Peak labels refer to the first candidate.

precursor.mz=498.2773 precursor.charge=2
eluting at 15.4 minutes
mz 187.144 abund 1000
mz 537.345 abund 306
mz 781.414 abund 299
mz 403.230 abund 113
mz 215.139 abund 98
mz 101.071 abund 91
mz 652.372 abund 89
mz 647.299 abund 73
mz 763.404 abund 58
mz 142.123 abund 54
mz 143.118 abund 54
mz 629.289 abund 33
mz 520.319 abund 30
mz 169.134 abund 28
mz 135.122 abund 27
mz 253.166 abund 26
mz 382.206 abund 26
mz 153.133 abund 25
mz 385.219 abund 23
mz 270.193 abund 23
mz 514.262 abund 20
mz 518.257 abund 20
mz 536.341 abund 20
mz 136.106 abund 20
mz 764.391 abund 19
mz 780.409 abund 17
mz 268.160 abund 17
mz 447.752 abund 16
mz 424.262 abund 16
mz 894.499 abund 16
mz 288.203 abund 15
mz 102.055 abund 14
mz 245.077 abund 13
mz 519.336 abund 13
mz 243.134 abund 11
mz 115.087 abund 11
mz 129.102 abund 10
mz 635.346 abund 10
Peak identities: -
Candidate peptides: not identified

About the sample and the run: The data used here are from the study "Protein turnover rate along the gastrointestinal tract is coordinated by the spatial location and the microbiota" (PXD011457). Derived from Mus musculus. Epithelial cells were lysed in boiling SDS buffer, digested with LysC by FASP and fractionated by SAX into pH fractions. Mucus samples were prepared by FASP with guanidinium chloride. Analysis was by nanoLC-MS/MS on a Q Exactive. Conditions of this sample: treatment: germ-free. Note that fragmentation was by HCD.